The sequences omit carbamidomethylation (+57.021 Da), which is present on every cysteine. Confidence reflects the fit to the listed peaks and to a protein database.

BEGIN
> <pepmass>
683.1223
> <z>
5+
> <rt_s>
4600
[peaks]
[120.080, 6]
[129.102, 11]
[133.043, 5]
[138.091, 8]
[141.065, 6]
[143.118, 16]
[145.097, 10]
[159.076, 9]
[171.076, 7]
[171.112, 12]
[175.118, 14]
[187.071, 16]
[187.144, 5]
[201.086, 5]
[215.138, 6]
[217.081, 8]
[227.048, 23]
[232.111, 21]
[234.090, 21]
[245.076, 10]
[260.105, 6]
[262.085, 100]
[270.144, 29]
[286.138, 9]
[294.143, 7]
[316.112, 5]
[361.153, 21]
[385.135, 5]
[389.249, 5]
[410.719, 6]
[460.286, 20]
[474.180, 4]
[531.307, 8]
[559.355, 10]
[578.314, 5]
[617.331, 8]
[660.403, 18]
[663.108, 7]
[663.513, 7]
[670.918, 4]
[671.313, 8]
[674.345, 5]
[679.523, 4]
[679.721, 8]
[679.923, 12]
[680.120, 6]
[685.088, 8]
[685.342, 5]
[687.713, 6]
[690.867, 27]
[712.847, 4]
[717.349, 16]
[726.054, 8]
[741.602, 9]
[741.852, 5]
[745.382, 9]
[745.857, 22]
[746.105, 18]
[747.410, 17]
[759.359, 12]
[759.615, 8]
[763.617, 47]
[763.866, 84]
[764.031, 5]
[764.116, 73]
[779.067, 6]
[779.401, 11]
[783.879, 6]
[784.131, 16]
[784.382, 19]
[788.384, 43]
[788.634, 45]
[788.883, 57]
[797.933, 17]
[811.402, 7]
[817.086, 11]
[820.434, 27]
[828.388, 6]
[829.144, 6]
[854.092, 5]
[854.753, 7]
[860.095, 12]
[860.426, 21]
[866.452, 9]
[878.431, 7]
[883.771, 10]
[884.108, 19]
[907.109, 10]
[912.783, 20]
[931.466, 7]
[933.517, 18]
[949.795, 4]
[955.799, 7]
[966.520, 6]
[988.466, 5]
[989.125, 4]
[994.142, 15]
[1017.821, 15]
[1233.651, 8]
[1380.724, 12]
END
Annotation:
| m/z | ion |
|---|---|
| 175.12 | y1 |
| 389.25 | y3 |
| 460.29 | y4 |
| 559.36 | y5 |
| 660.40 | y6 |
| 820.43 | y7 |
| 410.72 | y7²⁺ |
| 933.52 | y8 |
| 531.31 | y9²⁺ |
| 1233.65 | y11 |
| 617.33 | y11²⁺ |
| 1380.72 | y12 |
| 690.87 | y12²⁺ |
| 747.41 | y13²⁺ |
| 797.93 | y14²⁺ |
| 966.52 | y17²⁺ |
| 779.07 | y20³⁺ |
| 817.09 | y21³⁺ |
| 860.10 | y22³⁺ |
| 883.77 | y23³⁺ |
| 912.78 | y24³⁺ |
| 955.80 | y25³⁺ |
| 994.14 | y26³⁺ |
| 1017.82 | y27³⁺ |
| 262.09 | b2 |
| 361.15 | b3 |
| 234.09 | a2 |
| 679.52 | precursor-H2O⁵⁺ |
| 679.72 | precursor-NH3⁵⁺ |
| 286.14 | VAD internal |
| 316.11 | ADE internal |
| 120.08 | F immonium |
| 133.04 | C(cam) immonium |
| 679.92 | precursor-NH3⁵⁺ 13C |
| 680.12 | precursor-NH3⁵⁺ 13C2 |
| 779.40 | y20³⁺ 13C |
| 860.43 | y22³⁺ 13C |
| 884.11 | y23³⁺ 13C |
Candidate: TCVADESAENCDKSLHTLFGDKLCTVATLR, probability 99%
Elemental formula: C141H231N41O51S3 | Monoisotopic mass: 3410.5905 Da | Intensity explained: 40% | Bonds covered: 22 of 29 | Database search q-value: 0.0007 | Protein's organism: Homo sapiens | Precursor neutral mass: 3410.575 Da

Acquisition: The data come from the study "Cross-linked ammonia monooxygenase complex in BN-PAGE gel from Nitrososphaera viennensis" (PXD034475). Sampled organism(s): Nitrososphaera viennensis EN76. Enzyme: trypsin. The mass spectrometer used was Q Exactive HF, with HCD as the fragmentation method.